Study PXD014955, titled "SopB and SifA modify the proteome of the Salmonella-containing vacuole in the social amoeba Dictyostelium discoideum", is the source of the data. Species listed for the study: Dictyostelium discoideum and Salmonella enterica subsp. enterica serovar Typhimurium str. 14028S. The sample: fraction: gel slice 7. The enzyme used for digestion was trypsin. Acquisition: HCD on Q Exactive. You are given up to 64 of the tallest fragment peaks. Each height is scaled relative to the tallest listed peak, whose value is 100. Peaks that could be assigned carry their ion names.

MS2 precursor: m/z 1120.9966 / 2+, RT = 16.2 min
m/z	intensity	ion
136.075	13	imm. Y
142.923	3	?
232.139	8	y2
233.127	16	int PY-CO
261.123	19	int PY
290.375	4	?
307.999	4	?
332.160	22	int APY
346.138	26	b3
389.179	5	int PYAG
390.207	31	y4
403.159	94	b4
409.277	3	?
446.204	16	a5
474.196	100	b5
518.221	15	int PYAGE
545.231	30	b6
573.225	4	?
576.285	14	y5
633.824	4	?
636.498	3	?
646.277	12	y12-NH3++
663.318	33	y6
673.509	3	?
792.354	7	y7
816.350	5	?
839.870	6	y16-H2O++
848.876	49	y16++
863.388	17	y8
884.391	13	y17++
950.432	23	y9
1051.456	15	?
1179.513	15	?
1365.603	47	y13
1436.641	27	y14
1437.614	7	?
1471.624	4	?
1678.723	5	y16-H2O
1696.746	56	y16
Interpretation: [-17.0265]-QAYGAAPYAGEQTSAESWGTGR [confident, 99%]
Elemental formula: C97H137N27O35
Monoisotopic mass: 2239.9770 Da
Precursor error: +0.7 ppm
Explained intensity: 90%
Cleavages seen: 13 of 21
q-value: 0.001
From protein: Large ribosomal subunit protein uL4 (rpl4, Q54Z69)
Precursor neutral mass: 2239.979 Da
Order taken from the database: Q1-Y3, P7-Y8, G10-T13, G19-T20, G21-R22